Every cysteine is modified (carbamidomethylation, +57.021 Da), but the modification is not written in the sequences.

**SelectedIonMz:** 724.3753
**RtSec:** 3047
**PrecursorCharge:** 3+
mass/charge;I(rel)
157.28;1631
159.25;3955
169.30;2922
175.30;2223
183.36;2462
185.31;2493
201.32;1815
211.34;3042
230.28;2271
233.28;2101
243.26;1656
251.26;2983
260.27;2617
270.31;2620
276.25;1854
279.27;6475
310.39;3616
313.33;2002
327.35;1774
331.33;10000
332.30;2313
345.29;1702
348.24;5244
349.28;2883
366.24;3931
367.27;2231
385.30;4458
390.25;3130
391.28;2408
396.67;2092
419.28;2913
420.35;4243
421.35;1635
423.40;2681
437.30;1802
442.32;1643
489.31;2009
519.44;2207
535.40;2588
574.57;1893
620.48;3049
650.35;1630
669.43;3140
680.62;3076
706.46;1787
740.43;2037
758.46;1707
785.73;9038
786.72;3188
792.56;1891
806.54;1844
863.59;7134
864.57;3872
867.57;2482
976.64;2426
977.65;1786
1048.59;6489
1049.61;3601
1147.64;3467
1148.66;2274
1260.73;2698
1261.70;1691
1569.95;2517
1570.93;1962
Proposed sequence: VCDNIPIVLVGNKVDCAER
Estimated probability: 99%
Modified residues: only the fixed ones
Molecular formula: C91H155N27O30S2
Theoretical neutral mass: 2170.0875 Da
Precursor error: +7.6 ppm
Share of listed intensity explained: 27%
Assigned peaks:
  785.73 y14++
  1048.59 y9
  1049.61 y9 13C
  1147.64 y10
  680.62 y12++
  1260.73 y11
  260.27 b2
  535.40 y4
  1569.95 y14
  1148.66 y10 13C
  175.30 y1
  489.31 b4
  1570.93 y14 13C
  574.57 y10++
  1261.70 y11 13C
  157.28 y1-H2O
  650.35 y5

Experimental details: Material from Trypanosoma brucei was analysed. Biotin labelling (100 µM, 20 min), mitochondrial isolation, streptavidin bead pulldown, SDS-aided on-bead precipitation and trypsin digestion; nano-LC on a 65 cm CSH C18 column, Orbitrap Fusion Lumos, DDA with HCD and ion trap MS2. Sample details: strain: procyclic form 29-13; material: mitochondrial extract; extract: streptavidin pulldown of biotinylated proteins; genotype: RESC8-TurboID, RESC14 RNAi. The digesting enzyme was trypsin. Data were collected with HCD fragmentation on Orbitrap Fusion Lumos. The fragment scans are low resolution (about ±0.5 m/z).